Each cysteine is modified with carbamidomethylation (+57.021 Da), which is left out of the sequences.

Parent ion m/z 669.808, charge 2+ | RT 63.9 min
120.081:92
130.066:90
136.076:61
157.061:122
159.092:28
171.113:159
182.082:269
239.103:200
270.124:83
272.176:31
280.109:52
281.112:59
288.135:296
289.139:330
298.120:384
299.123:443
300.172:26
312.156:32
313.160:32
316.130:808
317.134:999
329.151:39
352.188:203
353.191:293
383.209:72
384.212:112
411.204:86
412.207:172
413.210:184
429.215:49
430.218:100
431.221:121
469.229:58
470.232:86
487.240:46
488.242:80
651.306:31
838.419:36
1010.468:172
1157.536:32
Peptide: [Gln->pyro-Glu]-QIRAGNSQGDFY, probable
Theoretical neutral mass: 1337.6000 Da
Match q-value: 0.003
From protein: EGF-containing fibulin-like extracellular matrix protein 2 (EFEMP2, O95967)
Residues: 377-388
Protein's organism: Homo sapiens
Observed mass: 1337.601 Da
Labelled peaks: y1 = 182.08, y2 = 329.15, b8 = 838.42, b10 = 1010.47, b11 = 1157.54, b8-NH3 2+ = 411.20, imm(F) = 120.08, imm(Y) = 136.08

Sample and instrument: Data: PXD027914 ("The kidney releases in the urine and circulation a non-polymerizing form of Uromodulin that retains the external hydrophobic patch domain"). Origin (species): Homo sapiens. Experimental condition: method: Orbitrap Fusion Lumos, chymotrypsin digest, EThcD. Cleaved with chymotrypsin. The peptide ions were fragmented by HCD.